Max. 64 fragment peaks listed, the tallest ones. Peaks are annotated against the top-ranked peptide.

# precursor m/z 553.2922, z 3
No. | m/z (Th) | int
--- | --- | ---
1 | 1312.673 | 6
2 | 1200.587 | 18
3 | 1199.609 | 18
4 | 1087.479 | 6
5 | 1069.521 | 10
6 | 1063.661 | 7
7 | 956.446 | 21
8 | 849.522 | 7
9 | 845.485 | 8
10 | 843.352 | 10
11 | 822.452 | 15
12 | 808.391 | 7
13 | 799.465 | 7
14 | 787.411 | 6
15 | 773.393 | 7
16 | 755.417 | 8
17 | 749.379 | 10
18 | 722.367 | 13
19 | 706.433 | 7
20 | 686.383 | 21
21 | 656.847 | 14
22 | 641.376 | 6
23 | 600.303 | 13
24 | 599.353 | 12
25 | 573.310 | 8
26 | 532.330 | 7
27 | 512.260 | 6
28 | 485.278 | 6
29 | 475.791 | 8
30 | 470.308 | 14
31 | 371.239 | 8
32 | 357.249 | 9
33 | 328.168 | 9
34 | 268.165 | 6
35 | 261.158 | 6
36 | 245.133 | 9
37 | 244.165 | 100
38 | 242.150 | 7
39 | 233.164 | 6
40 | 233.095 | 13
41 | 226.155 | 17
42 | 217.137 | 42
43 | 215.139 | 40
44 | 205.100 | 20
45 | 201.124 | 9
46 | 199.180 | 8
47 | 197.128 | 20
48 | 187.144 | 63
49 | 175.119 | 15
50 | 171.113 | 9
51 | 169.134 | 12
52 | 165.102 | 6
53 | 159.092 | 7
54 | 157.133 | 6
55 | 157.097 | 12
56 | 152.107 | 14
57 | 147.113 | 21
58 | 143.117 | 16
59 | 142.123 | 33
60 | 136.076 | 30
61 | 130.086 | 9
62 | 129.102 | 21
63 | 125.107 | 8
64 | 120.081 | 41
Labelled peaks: 147.113: y1; 244.165: y2; 357.249: y3; 641.376: y5; 755.417: y6; 485.278: y8++; 1199.609: y10; 600.303: y10++; 1312.673: y11; 656.847: y11++; 722.367: y12++; 215.139: b2; 129.102: y1-H2O; 130.086: y1-NH3; 226.155: y2-H2O; 197.128: b2-H2O; 328.168: b3-H2O; 187.144: a2; 205.100: int(TM-CO); 217.137: int(MI-CO); 233.095: int(TM); 233.164: int(FI-CO); 245.133: int(MI); 261.158: int(FI); 512.260: int(LNHF); 120.081: immonium F
Top hit: LTMIDDTLNHFIPK
P(correct): 99%
Not ruled out: nothing close
Mods: none | Molecular formula: C75H120N18O22S | Monoisotopic mass: 1656.8545 Da | Mass error: +0.1 ppm | Bond coverage: 9 of 13 | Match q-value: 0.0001 | Source protein: NADP-dependent oxidoreductase domain-containing protein (PSYICH_LOCUS2360, A0A9P0CJN7) | Protein positions: 203-216 | Residues whose order the peaks leave open: L1-T2, T7-L8, H10-F11

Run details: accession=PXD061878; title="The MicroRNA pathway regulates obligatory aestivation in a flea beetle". Taxon: Psylliodes chrysocephalus. The enzyme used for digestion was trypsin. Instrument: Q Exactive (fragmentation by HCD).